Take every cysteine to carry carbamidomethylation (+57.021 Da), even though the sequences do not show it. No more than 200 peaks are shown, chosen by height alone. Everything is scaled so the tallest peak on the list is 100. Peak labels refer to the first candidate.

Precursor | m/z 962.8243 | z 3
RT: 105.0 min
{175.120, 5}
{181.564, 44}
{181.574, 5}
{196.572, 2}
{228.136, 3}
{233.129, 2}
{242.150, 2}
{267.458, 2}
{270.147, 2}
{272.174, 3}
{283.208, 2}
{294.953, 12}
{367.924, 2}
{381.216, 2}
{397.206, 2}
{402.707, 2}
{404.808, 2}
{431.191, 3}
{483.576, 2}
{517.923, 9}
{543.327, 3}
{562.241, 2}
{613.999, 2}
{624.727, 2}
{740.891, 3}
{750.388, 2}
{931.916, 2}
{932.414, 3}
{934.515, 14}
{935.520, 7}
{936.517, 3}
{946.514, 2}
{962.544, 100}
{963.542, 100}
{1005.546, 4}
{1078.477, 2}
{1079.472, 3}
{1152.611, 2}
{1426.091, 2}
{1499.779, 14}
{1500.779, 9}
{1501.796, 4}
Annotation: 175.12 is y1 | 543.33 is y4 | 934.52 is y7 | 1005.55 is y8 | 1152.61 is y9 | 1499.78 is y12 | 750.39 is y12^2+ | 431.19 is b4 | 562.24 is b5 | 1078.48 is b9 | 935.52 is y7 M+1 | 936.52 is y7 M+2 | 1079.47 is b9 M+1 | 1500.78 is y12 M+1
Suggested sequence: DPFAMMSK(+42.01)QPLVPYSFAPFFPTK(+42.01)R
Confidence: long shot, 35%
Other candidates: none of these [likely, 65%]
Measured neutral mass: 2885.451 Da

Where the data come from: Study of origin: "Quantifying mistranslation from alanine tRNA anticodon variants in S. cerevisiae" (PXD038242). The sample analysed here came from Saccharomyces cerevisiae. Conditions of this sample: material: cells; medium: medium lacking leucine and uracil. The proteins were cleaved with trypsin. Recorded with HCD fragmentation (instrument: Orbitrap Eclipse).